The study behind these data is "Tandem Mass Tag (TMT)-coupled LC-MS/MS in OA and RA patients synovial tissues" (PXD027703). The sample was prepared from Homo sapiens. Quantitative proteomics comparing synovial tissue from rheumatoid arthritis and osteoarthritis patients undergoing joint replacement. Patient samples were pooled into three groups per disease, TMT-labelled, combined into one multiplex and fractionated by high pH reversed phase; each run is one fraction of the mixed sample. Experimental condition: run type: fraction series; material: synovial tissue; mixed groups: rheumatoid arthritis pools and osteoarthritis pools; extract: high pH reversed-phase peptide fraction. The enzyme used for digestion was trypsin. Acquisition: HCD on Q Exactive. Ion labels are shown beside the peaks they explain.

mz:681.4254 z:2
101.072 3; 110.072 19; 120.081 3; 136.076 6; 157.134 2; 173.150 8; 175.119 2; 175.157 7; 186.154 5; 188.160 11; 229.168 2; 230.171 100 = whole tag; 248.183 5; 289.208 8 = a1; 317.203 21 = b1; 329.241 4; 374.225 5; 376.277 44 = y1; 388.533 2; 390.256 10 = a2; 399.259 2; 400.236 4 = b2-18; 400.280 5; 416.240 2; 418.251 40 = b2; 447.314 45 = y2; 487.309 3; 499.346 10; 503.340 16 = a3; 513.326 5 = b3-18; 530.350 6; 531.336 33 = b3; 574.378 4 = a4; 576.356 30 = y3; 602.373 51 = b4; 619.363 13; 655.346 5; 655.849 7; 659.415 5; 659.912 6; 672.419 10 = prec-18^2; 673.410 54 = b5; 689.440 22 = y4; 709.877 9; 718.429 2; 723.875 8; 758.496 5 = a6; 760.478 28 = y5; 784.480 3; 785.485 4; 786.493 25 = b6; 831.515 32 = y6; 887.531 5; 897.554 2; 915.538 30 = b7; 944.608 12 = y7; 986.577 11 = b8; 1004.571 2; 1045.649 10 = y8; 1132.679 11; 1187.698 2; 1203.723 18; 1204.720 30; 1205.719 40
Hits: {"(+229.16)-STIAALEAK(+229.16)": "firm, 99%"}
Elemental formula: C55[13C]8H110N12[15N]2O18
Monoisotopic mass: 1360.8332 Da
Error: +2.3 ppm
Intensity explained: 70%
Observed mass: 1360.836 Da